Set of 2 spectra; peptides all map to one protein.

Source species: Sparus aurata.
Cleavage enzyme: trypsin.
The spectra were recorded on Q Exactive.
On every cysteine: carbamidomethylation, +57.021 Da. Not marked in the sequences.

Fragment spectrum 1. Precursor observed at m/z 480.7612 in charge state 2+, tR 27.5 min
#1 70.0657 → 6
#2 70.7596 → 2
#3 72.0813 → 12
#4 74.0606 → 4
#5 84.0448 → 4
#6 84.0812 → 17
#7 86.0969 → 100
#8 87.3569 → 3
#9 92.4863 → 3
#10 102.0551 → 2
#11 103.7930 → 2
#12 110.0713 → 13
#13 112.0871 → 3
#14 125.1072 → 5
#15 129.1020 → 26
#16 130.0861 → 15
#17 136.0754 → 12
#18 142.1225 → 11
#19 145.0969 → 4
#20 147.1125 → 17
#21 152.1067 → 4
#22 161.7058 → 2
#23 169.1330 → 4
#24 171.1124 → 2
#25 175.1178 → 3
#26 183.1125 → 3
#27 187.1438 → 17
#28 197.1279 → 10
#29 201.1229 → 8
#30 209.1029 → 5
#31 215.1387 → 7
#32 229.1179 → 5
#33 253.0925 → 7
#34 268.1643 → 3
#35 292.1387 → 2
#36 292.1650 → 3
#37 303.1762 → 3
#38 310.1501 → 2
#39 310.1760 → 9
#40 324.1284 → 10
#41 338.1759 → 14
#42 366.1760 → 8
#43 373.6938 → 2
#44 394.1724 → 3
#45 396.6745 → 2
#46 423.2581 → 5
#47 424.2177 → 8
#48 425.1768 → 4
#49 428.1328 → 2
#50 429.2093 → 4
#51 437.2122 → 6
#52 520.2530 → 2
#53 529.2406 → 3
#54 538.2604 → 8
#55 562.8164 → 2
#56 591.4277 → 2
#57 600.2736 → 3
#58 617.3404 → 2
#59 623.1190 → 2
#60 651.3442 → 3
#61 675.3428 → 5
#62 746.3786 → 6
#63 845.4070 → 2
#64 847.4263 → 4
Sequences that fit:
* LTAHDIYK | almost certain, 99%
Matched peaks:
imm(T): 74.0606
imm(K-NH3): 84.0812
imm(L/I): 86.0969
imm(H): 110.0713
y1-H2O: 129.1020
y1-NH3: 130.0861
imm(Y): 136.0754
y1: 147.1125
a2: 187.1438
b2-H2O: 197.1279
int DI-CO: 201.1229
int AH: 209.1029
b2: 215.1387
int DI: 229.1179
int HD: 253.0925
b3-H2O: 268.1643
int TAH-H2O: 292.1387
y2-H2O: 292.1650
int TAH: 310.1501
y2: 310.1760
int AHD: 324.1284
y5(2+): 338.1759
int HDI: 366.1760
y6(2+): 373.6938
y3: 423.2581
y7(2+): 424.2177
int TAHD: 425.1768
int AHDI: 437.2122
b5-H2O: 520.2530
int HDIY: 529.2406
b5: 538.2604
b6: 651.3442
y5: 675.3428
y6: 746.3786
y7: 847.4263

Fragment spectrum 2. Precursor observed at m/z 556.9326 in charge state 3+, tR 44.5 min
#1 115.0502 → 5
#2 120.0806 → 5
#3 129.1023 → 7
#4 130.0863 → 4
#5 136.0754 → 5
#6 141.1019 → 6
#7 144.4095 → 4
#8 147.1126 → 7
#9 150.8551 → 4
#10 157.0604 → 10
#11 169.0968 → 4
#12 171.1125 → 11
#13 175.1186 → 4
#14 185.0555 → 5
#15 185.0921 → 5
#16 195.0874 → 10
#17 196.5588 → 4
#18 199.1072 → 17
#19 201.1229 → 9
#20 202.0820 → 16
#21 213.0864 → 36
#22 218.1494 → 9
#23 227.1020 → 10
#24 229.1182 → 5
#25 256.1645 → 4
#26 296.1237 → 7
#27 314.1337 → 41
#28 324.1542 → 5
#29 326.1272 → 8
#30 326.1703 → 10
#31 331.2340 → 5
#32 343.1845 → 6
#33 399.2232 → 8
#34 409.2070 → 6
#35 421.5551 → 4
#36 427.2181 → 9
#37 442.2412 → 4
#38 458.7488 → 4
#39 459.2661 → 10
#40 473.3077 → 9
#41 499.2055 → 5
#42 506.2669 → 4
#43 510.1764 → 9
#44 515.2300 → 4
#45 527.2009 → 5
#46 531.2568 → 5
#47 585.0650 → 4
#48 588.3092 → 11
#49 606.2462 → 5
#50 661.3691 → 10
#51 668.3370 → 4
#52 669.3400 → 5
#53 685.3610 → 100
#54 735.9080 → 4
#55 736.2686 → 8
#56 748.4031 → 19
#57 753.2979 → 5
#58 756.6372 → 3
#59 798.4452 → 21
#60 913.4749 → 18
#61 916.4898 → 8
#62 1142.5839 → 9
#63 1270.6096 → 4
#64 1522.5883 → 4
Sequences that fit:
* SNMGHPEPASGMAALAK | almost certain, 99%
Matched peaks:
y1-H2O: 129.1023
y1-NH3: 130.0863
y1: 147.1126
b2-NH3: 185.0555
y2-NH3: 201.1229
b2: 202.0820
y2: 218.1494
int AAL: 256.1645
int PEP: 324.1542
int MGH: 326.1272
y3: 331.2340
y10(2+): 458.7488
y5: 473.3077
a5: 499.2055
b5-NH3: 510.1764
int PASGMA: 515.2300
b5: 527.2009
b6-H2O: 606.2462
y7: 661.3691
b7-NH3: 736.2686
y8: 748.4031
b7: 753.2979
y10: 916.4898
y12: 1142.5839

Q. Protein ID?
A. Fatty acid synthase (FASN, A0A671VFH0).